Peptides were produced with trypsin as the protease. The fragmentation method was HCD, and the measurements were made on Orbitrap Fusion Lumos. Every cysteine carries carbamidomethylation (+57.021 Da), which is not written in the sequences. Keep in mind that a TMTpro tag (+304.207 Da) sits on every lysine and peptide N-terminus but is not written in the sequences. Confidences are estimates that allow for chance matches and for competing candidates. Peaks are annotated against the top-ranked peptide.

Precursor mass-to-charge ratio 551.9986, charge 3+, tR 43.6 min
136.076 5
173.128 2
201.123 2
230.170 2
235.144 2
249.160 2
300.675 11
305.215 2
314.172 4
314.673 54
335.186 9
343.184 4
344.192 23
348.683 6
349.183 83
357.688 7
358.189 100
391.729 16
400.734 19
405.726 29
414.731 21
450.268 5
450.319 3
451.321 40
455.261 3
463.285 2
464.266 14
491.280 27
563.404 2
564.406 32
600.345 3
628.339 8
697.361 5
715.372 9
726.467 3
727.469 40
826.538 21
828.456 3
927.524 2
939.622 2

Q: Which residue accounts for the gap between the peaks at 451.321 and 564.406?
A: That is a gap of 113.085, so it matches leucine or isoleucine (L/I) (residue mass 113.084).

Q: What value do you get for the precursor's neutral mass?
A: It comes to 1652.974 Da, via (m/z − 1.00728) × 3.

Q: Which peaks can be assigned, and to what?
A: b4++ (358.189), b4-H2O++ (349.183), b3++ (314.673), y1+ (451.321), y3+ (727.469), y2+ (564.406), b5-H2O++ (405.726), b2+ (491.280), b5++ (414.731), y4+ (826.538), b6++ (464.266), b4+ (715.372), b3+ (628.339), b4-H2O+ (697.361), Y immonium (136.076), b5+ (828.456), a3+ (600.345), b6-H2O++ (455.261), y5+ (939.622), int. SI-CO (173.128), tag ion (305.215), a2+ (463.285), int. SI (201.123), b6+ (927.524)

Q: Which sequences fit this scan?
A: {"GEHSIVYLK": "99%"}